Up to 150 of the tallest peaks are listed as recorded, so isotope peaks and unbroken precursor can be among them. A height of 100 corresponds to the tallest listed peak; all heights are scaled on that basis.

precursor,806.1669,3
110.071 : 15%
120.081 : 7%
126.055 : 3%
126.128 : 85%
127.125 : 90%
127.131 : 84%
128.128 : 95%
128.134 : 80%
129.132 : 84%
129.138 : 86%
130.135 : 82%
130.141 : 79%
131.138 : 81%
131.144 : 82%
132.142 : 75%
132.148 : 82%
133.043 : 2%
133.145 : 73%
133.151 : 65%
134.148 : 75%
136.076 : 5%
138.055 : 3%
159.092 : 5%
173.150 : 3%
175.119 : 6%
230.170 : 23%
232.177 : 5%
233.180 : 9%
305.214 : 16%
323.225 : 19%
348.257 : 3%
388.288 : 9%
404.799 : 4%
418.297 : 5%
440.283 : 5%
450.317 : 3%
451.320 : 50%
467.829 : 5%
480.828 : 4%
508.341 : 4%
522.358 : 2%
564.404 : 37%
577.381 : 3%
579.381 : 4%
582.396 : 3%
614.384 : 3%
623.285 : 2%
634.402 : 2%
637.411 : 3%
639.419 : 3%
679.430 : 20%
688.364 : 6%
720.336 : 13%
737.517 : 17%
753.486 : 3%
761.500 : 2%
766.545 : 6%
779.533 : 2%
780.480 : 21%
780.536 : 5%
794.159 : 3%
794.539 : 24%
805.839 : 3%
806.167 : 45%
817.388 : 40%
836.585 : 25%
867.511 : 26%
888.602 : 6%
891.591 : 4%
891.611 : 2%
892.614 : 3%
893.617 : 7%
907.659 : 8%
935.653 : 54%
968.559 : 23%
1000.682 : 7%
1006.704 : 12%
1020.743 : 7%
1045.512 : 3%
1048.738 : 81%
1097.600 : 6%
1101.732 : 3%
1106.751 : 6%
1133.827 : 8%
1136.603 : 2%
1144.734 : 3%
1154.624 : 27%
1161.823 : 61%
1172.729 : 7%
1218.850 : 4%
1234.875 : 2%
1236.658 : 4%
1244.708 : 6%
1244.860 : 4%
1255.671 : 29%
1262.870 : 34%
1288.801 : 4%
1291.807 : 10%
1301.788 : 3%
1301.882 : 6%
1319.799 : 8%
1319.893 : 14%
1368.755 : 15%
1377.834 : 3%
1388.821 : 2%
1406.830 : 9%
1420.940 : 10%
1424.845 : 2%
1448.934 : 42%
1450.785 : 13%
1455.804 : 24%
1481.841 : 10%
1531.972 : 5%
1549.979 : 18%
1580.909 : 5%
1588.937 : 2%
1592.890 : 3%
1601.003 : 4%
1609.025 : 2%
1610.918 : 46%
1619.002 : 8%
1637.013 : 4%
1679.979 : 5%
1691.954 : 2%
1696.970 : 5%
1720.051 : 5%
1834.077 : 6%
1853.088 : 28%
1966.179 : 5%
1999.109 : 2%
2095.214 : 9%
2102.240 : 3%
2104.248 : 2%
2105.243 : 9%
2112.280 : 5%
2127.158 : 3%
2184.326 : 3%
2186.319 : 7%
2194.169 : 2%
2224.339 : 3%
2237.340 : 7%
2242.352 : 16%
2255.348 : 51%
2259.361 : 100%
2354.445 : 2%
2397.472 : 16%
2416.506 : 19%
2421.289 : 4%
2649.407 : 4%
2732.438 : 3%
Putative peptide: (tmtpro)-K(tmtpro)VVLLTGETSTDLK(tmtpro), 99%
Modifications: a TMTpro tag on the N-terminus, a TMTpro tag on K1 and a TMTpro tag on K14 | Formula: C90[13C]21H193N19[15N]6O32 | Theoretical neutral mass: 2415.4770 Da | Bond coverage: 13 of 13 | From protein: U5 small nuclear ribonucleoprotein 200 kDa helicase (Snrnp200, F1LNJ2) | Protein positions: 1407-1420 | Taxon: Rattus norvegicus | Residues whose order the peaks leave open: none
Explained peaks:
reporter ion	126.128
reporter ion	127.125
reporter ion	127.131
reporter ion	128.128
reporter ion	128.134
reporter ion	129.132
reporter ion	129.138
reporter ion	130.135
reporter ion	130.141
reporter ion	131.138
reporter ion	131.144
reporter ion	132.142
reporter ion	132.148
reporter ion	133.145
reporter ion	133.151
reporter ion	134.148
intact tag	305.214
y(1)	451.320
y(2)	564.404
y(3)	679.430
b(1)	737.517
y(4)	780.480
p+++	806.167
b(2)	836.585
y(5)	867.511
a(3)	907.659
b(3)	935.653
y(6)	968.559
a(4)	1020.743
b(4)	1048.738
y(7)	1097.600
a(5)	1133.827
y(8)-H2O	1136.603
y(8)	1154.624
b(5)	1161.823
a(6)	1234.875
b(6)-H2O	1244.860
y(9)	1255.671
b(6)	1262.870
b(7)-H2O	1301.882
b(7)	1319.893
y(10)	1368.755
a(8)	1420.940
b(8)	1448.934
y(11)	1481.841
b(9)-H2O	1531.972
b(9)	1549.979
y(12)	1580.909
a(10)	1609.025
b(10)-H2O	1619.002
b(10)	1637.013
y(13)	1679.979
b(11)-H2O	1720.051
b(12)	1853.088
b(13)	1966.179

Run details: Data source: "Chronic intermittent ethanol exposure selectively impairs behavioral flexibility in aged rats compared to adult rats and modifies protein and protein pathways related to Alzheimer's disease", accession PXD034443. Source organism: Rattus norvegicus. Recorded for this sample: material: hippocampus; time: young adult (8 weeks old at start); tmt mix: ethanol gavage and water gavage rats; fraction: 15. The protein sample was treated with trypsin for digestion. Instrument = Q Exactive HF.